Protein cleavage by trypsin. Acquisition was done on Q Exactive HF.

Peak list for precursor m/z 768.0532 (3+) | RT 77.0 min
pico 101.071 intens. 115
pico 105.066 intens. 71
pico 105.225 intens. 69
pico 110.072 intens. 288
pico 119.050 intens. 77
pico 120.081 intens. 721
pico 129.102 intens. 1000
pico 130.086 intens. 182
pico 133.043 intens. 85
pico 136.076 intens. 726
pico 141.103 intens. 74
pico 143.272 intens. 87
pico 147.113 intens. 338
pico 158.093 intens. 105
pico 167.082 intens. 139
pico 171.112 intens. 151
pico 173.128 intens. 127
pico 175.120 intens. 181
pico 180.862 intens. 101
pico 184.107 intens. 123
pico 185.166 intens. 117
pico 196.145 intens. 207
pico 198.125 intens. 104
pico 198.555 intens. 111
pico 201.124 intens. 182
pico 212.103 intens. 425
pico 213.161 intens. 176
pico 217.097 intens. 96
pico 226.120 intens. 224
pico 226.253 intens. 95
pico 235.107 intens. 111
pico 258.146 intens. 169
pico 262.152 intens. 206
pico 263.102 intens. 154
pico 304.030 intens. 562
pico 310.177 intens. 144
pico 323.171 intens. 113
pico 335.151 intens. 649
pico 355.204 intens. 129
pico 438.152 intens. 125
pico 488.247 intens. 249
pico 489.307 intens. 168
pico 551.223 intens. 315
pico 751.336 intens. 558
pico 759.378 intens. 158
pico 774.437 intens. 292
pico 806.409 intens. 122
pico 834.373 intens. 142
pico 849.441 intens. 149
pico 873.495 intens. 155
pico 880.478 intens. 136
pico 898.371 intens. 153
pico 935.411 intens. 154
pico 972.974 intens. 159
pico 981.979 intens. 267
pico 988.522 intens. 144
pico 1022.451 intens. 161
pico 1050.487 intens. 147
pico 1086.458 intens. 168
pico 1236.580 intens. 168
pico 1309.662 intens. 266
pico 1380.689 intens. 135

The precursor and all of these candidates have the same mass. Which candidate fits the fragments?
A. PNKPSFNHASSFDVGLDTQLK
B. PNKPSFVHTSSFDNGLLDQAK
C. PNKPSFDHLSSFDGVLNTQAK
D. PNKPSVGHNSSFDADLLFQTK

A fits best. For the b and y ions, the match counts are 10 for A, 3 for B, 3 for C and 4 for D.

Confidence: 99%
Explained peaks:
- 101.071: imm(Q)
- 110.072: imm(H)
- 120.081: imm(F)
- 129.102: y1-H2O
- 130.086: y1-NH3
- 147.113: y1
- 184.107: a2
- 212.103: b2
- 323.171: b3-NH3
- 488.247: b9-H2O^2+
- 489.307: y4
- 759.378: y14^2+
- 774.437: y7
- 873.495: y8
- 972.974: y18-H2O^2+
- 981.979: y18^2+
- 988.522: y9
- 1309.662: y12
- 1380.689: y13